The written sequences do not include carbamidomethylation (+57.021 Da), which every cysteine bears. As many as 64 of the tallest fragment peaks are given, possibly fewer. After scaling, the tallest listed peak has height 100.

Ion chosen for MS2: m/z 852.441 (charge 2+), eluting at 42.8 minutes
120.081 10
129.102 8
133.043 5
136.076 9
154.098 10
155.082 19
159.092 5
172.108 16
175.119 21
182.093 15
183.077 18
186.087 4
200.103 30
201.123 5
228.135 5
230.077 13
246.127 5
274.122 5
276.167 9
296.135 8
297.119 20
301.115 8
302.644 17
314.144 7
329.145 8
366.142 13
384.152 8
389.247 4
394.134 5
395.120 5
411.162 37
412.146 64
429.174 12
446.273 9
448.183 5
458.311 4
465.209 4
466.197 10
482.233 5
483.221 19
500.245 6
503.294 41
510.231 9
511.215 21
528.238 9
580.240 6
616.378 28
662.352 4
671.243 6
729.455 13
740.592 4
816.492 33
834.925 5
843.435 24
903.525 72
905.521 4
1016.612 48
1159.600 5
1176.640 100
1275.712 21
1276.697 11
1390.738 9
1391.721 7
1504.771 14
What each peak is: y1 +R 175.119; y2 +T 276.167; y3 +L 389.247; y4 +G 446.273; y5 +G 503.294; y6 +L 616.378; y7 +L 729.455; y8 +S 816.492; y9 +S 903.525; y10 +L 1016.612; y11 +C 1176.640; y12 +V 1275.712; y13 +D 1390.738; y14 +N 1504.771; b2 +QA 200.103; b3 +N 314.144; b4 +D 429.174; b5 +V 528.238; b2-H2O 182.093; b2-NH3 183.077; b3-H2O 296.135; b3-NH3 297.119; b4-H2O 411.162; b4-NH3 412.146; b5-H2O 510.231; b5-NH3 511.215; b6-NH3 671.243; a2 172.108; a5 500.245; prec-H2O^2+ 843.435; int AN 186.087; int LS 201.123; int LGG 228.135; int ND 230.077; int CL-CO 246.127; int CL 274.122; int AND 301.115; int NDV 329.145; int CLSS 448.183; immonium C(cam) 133.043
Likeliest peptide: QANDVCLSSLLGGLTR (very strong)
PTMs: only the fixed ones
Explained intensity: 80%
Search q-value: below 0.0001
Protein: COP9 signalosome complex subunit 6 (EmuJ_000331200, A0A068Y0F5)
Organism: Echinococcus multilocularis
Neutral mass: 1702.867 Da

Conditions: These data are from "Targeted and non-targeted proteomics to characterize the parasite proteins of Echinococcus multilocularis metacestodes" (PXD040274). This sample is of Echinococcus multilocularis origin. Sample details: material: metacestode vesicle tissue; method: nanoLC C18, Q Exactive, data-dependent label-free. Digestion of the proteins employed trypsin. MS/MS fragmentation: HCD.